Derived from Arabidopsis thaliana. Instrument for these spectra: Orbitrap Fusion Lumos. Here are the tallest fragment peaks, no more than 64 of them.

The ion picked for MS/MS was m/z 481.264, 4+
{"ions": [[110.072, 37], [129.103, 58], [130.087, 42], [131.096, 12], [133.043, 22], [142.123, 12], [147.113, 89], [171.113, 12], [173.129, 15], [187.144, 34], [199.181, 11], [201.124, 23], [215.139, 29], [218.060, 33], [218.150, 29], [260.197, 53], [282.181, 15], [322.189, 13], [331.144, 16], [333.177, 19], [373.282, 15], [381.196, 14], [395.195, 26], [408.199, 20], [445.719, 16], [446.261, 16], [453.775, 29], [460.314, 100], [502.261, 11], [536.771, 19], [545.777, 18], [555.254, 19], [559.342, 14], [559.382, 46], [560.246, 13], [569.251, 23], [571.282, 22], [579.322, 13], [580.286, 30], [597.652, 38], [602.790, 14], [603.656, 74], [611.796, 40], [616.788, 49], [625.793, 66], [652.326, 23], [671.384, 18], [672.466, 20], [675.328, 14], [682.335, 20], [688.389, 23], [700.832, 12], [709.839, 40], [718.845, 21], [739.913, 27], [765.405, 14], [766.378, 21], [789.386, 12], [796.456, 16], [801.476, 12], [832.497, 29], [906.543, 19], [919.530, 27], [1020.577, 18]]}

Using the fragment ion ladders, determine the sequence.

From precursor m/z 481.264 and charge 4+, the neutral mass comes to 1921.027 Da.

Here is the y series, read from the C-terminus and starting from water plus a proton (19.018):
y1 147.113: +128.095 = K
y2 260.197: +113.084 = L/I
y3 373.282: +113.085 = L/I
y4 460.314: +87.032 = S
y5 559.382: +99.068 = V
y6 672.466: +113.084 = L/I
y7 832.497: +160.031 = C(+57.02)
y8 919.530: +87.033 = S
y9 1020.577: +101.047 = T
How far from the last y ion to MH+? 901.46 = a gap, left open

b series, N-terminal residue first, counted from a proton (1.007):
b2 171.113: +170.106 = maybe A + V, or G + L/I; order not shown
b3 331.144: +160.031 = C(+57.02)
b 652.326: +321.182 = a gap, left open
b 765.405: +113.079 = L/I

From b 765.405, y 1020.577 and the neutral mass: 137.06 = H

Putting the steps together: [170.106 Da]C[+57.0215][321.182 Da]LHTSC[+57.0215]LVSLLK. This is not a full sequence. Any L could be I.

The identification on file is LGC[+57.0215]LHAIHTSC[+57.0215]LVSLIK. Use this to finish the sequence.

The gap of 170.106 is LG, calculated 170.106.
The gap of 321.182 is LHA, calculated 321.180.
Peptide mass: 1921.028 Da (calculated).

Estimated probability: 99%
Identified fragments:
y4	460.314
y1	147.113
y16+++	603.656
b11++	625.793
y1-H2O	129.103
y2	260.197
b11-H2O++	616.788
y5	559.382
y1-NH3	130.087
imm H	110.072
y3++	187.144
internal GC[+57.0215]	218.060
y7	832.497
y8	919.530
y13++	739.913
internal SL	201.124
b6	652.326
imm C(cam)	133.043
b14-H2O++	766.378
y6	672.466
b12++	682.335
b10-H2O++	536.771
b10++	545.777
y12++	671.384
y9	1020.577
y14++	796.456
b3	331.144
internal SL-CO	173.129
y3	373.282
b7	765.405
y10++	579.322
internal LHA	322.189
b2	171.113
b9++	502.261